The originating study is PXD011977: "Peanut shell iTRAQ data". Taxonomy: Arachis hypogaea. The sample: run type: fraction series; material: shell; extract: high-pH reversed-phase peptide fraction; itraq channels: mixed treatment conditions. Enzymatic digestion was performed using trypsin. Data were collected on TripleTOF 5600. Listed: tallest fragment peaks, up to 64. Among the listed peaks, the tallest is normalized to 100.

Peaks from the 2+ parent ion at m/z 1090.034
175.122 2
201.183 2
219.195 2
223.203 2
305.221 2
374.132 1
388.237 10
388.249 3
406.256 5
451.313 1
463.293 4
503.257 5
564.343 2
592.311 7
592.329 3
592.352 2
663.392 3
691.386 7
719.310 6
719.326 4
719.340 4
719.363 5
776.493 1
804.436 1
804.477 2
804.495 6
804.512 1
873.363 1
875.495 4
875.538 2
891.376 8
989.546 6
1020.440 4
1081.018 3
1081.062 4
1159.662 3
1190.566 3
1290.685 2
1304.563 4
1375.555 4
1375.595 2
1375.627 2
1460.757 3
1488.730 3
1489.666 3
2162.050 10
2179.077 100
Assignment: (+304.21)-TGEVIANVAEGDSEDVNR, 0.99
Elemental formula: C82[13C]7H147N26[15N]O36; Share of listed intensity explained: 65%; Bond coverage: 12 of 17; Taxon: Arachis hypogaea; Order taken from the database: G2-E3, V8-A9, G11-D12, S13-E14, V16-N17
Labelled peaks: p at 2179.08, y3 at 388.24, y8 at 891.38, b4 at 691.39, b7 at 989.55, b1 at 406.26, y4 at 503.26, y9 at 1020.44, y12 at 1304.56, y6 at 719.33, b9 at 1159.66, b12 at 1460.76, b3 at 592.33, p-H2O++ at 1081.02, y1 at 175.12, b5 at 804.48, y13 at 1375.60, y8-H2O at 873.36